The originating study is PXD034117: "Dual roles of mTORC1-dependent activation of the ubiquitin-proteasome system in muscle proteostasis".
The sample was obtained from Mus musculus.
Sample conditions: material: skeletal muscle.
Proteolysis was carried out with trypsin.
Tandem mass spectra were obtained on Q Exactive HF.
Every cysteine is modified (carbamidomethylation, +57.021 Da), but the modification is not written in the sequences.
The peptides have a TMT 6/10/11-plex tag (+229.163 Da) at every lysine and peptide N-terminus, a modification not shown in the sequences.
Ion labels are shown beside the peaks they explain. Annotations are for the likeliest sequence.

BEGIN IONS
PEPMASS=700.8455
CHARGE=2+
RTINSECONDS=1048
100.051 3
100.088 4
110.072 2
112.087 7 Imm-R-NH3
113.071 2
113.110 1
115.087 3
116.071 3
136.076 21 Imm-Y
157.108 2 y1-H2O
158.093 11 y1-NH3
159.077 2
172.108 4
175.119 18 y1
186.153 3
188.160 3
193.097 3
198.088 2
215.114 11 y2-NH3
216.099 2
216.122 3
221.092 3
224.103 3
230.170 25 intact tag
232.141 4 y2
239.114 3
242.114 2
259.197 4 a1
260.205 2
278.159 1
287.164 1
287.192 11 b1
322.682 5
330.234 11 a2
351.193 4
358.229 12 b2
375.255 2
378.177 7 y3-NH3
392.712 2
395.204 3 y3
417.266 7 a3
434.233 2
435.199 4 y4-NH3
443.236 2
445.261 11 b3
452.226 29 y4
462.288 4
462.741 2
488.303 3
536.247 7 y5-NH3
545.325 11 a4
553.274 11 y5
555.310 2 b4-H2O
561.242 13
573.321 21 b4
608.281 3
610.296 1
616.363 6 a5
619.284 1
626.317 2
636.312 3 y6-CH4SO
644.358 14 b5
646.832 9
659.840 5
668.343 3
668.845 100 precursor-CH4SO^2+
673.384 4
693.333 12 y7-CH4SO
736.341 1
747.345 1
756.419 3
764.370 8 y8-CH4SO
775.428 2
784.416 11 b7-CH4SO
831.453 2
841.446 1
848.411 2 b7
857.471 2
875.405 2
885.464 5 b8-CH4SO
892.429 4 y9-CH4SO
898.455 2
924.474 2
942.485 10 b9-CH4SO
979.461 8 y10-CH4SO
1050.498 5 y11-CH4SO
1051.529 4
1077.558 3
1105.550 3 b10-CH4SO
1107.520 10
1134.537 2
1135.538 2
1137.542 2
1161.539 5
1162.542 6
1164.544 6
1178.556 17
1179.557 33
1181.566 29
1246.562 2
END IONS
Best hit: GASQAGM(+15.99)TGYGR
P(correct): 99%
Mods: oxidation on M7 | Chemical formula: C54[13C]4H94N17[15N]O20S | Theoretical neutral mass: 1399.6717 Da | Source protein: Transgelin (Tagln, P37804) | Position in protein: 184-195 | Observed mass: 1399.676 Da | Order taken from the database: G6-M7